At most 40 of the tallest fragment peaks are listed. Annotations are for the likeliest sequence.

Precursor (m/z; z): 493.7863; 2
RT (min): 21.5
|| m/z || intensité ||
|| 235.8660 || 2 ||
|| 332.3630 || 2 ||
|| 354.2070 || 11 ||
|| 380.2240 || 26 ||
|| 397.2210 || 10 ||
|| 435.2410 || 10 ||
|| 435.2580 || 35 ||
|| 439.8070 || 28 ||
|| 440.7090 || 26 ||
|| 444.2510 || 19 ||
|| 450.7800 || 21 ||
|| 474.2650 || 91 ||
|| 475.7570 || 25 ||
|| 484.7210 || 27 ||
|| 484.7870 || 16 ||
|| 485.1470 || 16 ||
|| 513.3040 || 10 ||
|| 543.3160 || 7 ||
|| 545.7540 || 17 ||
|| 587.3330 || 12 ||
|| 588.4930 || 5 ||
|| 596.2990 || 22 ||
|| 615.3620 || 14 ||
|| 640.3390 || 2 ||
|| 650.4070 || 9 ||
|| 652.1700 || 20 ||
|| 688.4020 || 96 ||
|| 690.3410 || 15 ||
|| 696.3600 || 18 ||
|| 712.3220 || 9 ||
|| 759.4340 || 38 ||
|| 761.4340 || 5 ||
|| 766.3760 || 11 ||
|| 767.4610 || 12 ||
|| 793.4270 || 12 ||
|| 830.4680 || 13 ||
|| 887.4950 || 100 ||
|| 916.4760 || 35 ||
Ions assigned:
380.2240  y7++
435.2410  y9-H2O++
444.2510  y9++
474.2650  y4+
484.7870  p-H2O++
513.3040  b6+
688.4020  y6+
759.4340  y7+
830.4680  y8+
887.4950  y9+
Proposed sequence: VGAATIEAVR (confidence 99%)
Molecular formula: C42H75N13O14; Monoisotopic mass: 985.5556 Da; Precursor mass error: +2.4 ppm; Source protein: Uncharacterized protein (CHLRE_06g278224v5, A0A2K3DP67)

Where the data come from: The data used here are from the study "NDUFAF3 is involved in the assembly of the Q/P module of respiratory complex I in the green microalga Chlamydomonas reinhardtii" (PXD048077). Origin (species): Chlamydomonas reinhardtii. Sample details: material: purified mitochondria; extract: immunoprecipitation eluate. The enzyme used for digestion was trypsin. MS used: Q Exactive.